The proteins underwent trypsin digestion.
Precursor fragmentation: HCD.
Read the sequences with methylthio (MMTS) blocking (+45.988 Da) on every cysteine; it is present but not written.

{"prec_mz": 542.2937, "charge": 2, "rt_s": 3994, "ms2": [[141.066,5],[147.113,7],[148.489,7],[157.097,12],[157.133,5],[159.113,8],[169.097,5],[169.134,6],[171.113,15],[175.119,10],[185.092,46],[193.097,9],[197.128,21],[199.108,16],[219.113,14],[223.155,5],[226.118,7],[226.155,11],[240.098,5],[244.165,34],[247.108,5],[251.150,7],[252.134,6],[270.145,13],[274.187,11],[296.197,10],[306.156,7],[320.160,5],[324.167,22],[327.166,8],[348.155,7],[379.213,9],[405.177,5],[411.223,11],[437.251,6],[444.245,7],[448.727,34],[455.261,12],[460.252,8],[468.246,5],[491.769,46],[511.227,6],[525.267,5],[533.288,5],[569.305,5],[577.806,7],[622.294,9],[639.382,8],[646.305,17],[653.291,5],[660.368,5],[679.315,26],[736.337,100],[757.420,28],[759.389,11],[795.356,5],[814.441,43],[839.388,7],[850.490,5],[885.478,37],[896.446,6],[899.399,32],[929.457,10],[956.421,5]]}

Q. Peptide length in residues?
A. Residues: 11.

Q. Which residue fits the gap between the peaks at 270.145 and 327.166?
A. Measured gap 57.021 versus residue mass 57.021: a match to glycine (G).

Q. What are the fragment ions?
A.
175.119	y1 +R
274.187	y2 +V
460.252	y4 +GE
660.368	y6 +SL
757.420	y7 +P
379.213	y7++
814.441	y8 +G
885.478	y9 +A
491.769	y10++ +P
199.108	b2 +TP
270.145	b3 +A
327.166	b4 +G
252.134	b3-H2O
171.113	a2
533.288	p-H2O++
226.118	internal PAG

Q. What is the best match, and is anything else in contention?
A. TPAGPSLGEVR
How sure: 0.99

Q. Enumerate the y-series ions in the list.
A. y1, y2, y4, y6, y7, y8, y9 and y10.

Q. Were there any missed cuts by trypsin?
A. None.

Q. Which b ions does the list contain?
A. b2, b3 and b4.